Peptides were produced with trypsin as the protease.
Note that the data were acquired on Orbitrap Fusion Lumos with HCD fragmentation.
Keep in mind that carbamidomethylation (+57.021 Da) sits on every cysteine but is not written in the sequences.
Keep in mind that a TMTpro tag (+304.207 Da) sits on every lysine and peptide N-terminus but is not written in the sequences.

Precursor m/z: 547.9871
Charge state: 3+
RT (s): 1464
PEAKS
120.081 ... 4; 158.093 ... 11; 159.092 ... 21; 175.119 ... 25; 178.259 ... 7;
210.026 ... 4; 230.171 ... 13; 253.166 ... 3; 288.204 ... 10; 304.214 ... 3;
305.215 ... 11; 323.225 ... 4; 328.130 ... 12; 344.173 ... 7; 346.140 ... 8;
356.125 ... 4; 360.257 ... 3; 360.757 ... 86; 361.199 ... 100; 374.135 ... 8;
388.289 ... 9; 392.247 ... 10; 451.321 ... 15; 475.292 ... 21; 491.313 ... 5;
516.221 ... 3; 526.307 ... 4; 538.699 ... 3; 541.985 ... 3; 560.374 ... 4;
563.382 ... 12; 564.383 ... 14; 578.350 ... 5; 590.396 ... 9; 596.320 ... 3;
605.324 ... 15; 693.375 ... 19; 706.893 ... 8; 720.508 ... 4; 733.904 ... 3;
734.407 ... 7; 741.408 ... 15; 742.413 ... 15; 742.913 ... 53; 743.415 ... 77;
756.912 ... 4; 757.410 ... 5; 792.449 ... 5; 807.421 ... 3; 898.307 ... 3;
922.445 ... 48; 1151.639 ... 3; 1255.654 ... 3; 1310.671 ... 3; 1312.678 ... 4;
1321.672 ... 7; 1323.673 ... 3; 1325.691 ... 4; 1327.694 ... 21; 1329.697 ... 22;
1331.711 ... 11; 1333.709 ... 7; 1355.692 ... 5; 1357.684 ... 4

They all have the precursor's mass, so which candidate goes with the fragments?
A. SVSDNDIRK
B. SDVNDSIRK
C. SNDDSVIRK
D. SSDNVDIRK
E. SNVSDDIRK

A, which is SVSDNDIRK. Compare the matched b and y ions: 13 for A, 7 for B, 7 for C, 8 for D and 8 for E.

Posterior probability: 99%
Fragment matches:
| m/z | ion |
|---|---|
| 451.321 | y1 |
| 304.214 | y2(2+) |
| 720.508 | y3 |
| 360.757 | y3(2+) |
| 475.292 | y5(2+) |
| 1151.639 | y7 |
| 392.247 | b1 |
| 491.313 | b2 |
| 578.350 | b3 |
| 693.375 | b4 |
| 807.421 | b5 |
| 922.445 | b6 |
| 596.320 | b8(2+) |
| 590.396 | y2-NH3 |
| 541.985 | prec-H2O(3+) |
| 305.215 | whole tag |